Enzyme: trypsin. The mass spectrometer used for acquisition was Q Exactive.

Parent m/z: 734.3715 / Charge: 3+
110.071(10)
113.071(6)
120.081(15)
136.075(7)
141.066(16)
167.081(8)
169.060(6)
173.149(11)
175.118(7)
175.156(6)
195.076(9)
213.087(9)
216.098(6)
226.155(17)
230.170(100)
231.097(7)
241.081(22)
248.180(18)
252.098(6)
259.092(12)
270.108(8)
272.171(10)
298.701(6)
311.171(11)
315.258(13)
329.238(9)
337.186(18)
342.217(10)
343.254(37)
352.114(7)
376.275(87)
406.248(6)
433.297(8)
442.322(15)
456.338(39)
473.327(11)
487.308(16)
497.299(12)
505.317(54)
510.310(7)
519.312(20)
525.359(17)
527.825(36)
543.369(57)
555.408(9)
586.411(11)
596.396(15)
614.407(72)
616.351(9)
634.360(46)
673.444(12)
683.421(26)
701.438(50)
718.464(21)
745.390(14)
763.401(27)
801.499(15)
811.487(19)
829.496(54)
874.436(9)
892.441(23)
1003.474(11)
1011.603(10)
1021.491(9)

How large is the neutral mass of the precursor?
Computed: 2200.093 Da. Method: (m/z − 1.00728) × 3.

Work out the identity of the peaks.
376.275  y1+
505.317  y2+
634.360  y3+
763.401  y4+
892.441  y5+
1021.491  y6+
343.254  b1+
456.338  b2+
543.369  b3+
614.407  b4+
701.438  b5+
829.496  b6+
487.308  y2-H2O+
616.351  y3-H2O+
745.390  y4-H2O+
874.436  y5-H2O+
1003.474  y6-H2O+
525.359  b3-H2O+
596.396  b4-H2O+
683.421  b5-H2O+
811.487  b6-H2O+
1011.603  b8-H3PO4+
315.258  a1+
586.411  a4+
673.444  a5+
801.499  a6+
216.098  int SQ
231.097  int EE-CO
241.081  int EE-H2O
259.092  int EE
230.170  tag ion

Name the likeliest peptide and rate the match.
(tmt)-LLSASQLS(ph)AEEEEEK(tmt)
How sure: high, 95%

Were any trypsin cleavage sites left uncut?
Zero.

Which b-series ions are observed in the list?
b1, b2, b3, b4, b5 and b6.

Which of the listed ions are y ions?
y1, y2, y3, y4, y5 and y6.

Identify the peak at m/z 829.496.
m/z 829.496 represents b6+, namely the first 6 residues (LLSASQ), charge 1+.